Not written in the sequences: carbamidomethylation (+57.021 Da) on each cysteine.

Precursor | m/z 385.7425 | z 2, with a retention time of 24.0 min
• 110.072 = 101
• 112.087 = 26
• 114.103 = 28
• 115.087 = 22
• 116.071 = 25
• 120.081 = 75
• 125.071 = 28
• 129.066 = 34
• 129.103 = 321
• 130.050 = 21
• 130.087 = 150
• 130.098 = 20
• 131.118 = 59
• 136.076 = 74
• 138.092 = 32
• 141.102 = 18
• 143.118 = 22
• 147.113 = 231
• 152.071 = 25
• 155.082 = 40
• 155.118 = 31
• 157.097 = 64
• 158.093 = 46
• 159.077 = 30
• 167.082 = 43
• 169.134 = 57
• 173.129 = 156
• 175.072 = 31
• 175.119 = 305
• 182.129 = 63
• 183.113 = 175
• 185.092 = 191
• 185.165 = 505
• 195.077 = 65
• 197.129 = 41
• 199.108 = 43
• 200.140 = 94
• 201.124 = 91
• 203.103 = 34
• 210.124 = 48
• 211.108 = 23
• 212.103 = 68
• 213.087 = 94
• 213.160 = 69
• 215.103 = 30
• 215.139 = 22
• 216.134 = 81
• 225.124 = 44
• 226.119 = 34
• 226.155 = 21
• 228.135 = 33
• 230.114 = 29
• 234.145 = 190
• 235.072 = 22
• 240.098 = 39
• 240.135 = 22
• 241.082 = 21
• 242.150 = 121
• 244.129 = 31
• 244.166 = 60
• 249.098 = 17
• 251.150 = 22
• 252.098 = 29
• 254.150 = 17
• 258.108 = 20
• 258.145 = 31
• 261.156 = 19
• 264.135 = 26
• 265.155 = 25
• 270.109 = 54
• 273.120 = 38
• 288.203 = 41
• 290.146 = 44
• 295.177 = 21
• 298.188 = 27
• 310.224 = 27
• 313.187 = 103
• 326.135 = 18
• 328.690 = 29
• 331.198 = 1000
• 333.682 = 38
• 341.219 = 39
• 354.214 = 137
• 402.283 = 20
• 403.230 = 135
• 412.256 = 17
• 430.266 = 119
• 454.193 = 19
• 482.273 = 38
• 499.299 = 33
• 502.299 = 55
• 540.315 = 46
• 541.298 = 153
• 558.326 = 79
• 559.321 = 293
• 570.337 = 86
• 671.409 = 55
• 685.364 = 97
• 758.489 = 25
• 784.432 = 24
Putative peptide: VIQVPSK, 0.99
PTMs: none | Error: +0.9 ppm | Explained intensity: 41% | Bond coverage: 6 of 6 | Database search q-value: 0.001 | Measured neutral mass: 769.470 Da
Peak annotations:
129.103,y1-H2O
130.087,y1-NH3
147.113,y1
185.165,a2
213.160,b2
216.134,y2-H2O
234.145,y2
313.187,y3-H2O
331.198,y3
341.219,b3
412.256,y4-H2O
430.266,y4
540.315,y5-H2O
541.298,y5-NH3
558.326,y5
671.409,y6

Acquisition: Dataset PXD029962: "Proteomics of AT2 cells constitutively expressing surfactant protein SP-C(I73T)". Taxon: Mus musculus. Sample details: strain: C57BL/6J; material: isolated lung alveolar type 2 cells; genotype: wild type (WT/CreERT). Proteolytic enzyme: trypsin. The instrument was Q Exactive HF, and the fragmentation method was HCD.